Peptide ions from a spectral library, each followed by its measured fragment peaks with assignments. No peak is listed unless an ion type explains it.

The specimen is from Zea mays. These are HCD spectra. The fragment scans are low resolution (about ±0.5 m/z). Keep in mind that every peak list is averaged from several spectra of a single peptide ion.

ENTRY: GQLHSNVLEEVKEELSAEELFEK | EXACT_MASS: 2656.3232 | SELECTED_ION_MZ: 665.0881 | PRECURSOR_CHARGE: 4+
Product m/z  abundance  Annotation
147.2  34  y1
276.2  31  y2
369.0  19  b7^2
423.3  40  y3
523.4  25  b5
536.3  55  y4
554.4  23  b10^2
660.7  26  parent-H2O^4
719.4  21  b7-NH3
723.6  24  b13-H2O^2
732.6  31  b13^2
736.4  100  b7
737.4  42  b7+i
794.4  87  y6
795.5  46  y6+i
797.1  73  b14^2
849.6  27  b8
865.5  50  y7
866.5  19  y7+i
905.2  38  y15^2
952.5  58  y8
961.7  23  y16^2
978.6  26  b9
1107.6  35  b10
1108.6  21  b10+i
1206.7  42  b11
1207.8  20  b11+i
1323.7  22  y11
Assignment confidence: secure, 99%

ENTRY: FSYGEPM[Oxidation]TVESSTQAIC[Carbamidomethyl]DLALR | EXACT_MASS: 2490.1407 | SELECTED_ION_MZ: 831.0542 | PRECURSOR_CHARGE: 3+
Product m/z  abundance  Annotation
136.1  31  Y immonium
157.1  12  y1-H2O
175.1  29  y1
207.2  12  a2
217.2  7  b2-H2O
235.1  11  b2
288.2  19  y2
359.2  23  y3
374.2  10  y6^2
380.1  7  b3-H2O
427.2  9  a4
437.2  8  b4-H2O
455.2  9  b4
472.3  35  y4
473.3  13  y4+i
556.2  10  a5
566.2  11  b5-H2O
584.2  24  b5
585.2  8  b5+i
587.3  28  y5
588.3  11  y5+i
747.4  100  y6
860.5  66  y7
861.4  26  y7+i
901.4  8  a8
929.4  8  b8
931.5  72  y8
932.5  34  y8+i
954.7  14  y17^2
1028.5  10  b9
1029.4  7  b9+i
1042.5  9  y9-NH3
1043.5  7  y9-NH3+i
1047.5  34  y19^2
1059.5  28  y9
1060.5  17  y9+i
1160.5  13  y10
1161.5  8  y10+i
1247.6  10  y11
1334.6  8  y12
1335.6  8  y12+i
1463.7  10  y13
1464.7  7  y13+i
Assignment confidence: secure, 99%

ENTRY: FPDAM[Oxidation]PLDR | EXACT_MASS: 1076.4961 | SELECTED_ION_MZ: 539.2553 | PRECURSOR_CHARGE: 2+
Product m/z  abundance  Annotation
158.2  3  y1-NH3
175.1  29  y1
217.2  19  a2
245.2  9  b2
273.3  2  y2-NH3
290.2  4  y2
403.3  6  y3
431.3  19  b4
465.9  100  y8^2
483.3  6  y4-NH3
484.3  2  y4-NH3+i
500.4  77  y4
501.3  13  y4+i
530.5  3  parent-H2O^2
578.3  4  b5
629.4  2  y5-H2O
647.4  15  y5
648.4  4  y5+i
718.5  31  y6
719.5  7  y6+i
815.5  4  y7-H2O
833.5  51  y7
834.5  15  y7+i
930.5  13  y8
931.5  4  y8+i
Assignment confidence: secure, 99%